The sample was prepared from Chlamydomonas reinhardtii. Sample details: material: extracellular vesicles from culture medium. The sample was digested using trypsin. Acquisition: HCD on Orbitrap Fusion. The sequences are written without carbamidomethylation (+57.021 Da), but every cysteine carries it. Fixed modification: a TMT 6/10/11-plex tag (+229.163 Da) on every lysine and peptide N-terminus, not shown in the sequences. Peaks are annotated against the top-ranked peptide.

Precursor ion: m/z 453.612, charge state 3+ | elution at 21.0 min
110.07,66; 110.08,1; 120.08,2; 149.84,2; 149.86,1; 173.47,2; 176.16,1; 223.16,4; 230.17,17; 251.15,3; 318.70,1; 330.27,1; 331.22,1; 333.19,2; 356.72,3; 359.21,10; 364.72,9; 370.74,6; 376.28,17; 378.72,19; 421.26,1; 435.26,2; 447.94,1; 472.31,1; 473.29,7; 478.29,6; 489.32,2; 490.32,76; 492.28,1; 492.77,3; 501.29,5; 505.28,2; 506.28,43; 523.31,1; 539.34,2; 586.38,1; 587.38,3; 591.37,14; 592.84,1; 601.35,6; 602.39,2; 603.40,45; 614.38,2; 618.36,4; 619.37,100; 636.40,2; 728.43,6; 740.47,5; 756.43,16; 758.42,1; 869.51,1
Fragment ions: y1 (376.28), y2 (490.32), y3 (603.40), y4 (740.47), y4++ (370.74), b1 (359.21), b2 (506.28), b3 (619.37), b4 (756.43), b4++ (378.72), b5 (869.51), b5++ (435.26), b6++ (492.28), y2-H2O (472.31), y2-NH3 (473.29), y3-NH3 (586.38), b3-H2O (601.35), a1 (331.22), a2 (478.29), a3 (591.37), a4 (728.43), parent-NH3+++ (447.94), internal-LH-CO (223.16), internal-LH (251.15), imm. H (110.07), imm. F (120.08), cleaved tag (230.17)
Match: EFLHINK
Certainty: 0.99
Next best: none
Modified residues: only the fixed ones; Elemental formula: C58[13C]8H105N13[15N]2O15; Theoretical neutral mass: 1357.8124 Da; Intensity explained: 90%; Bonds covered: 6 of 6; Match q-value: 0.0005; Stretches of unproven order: none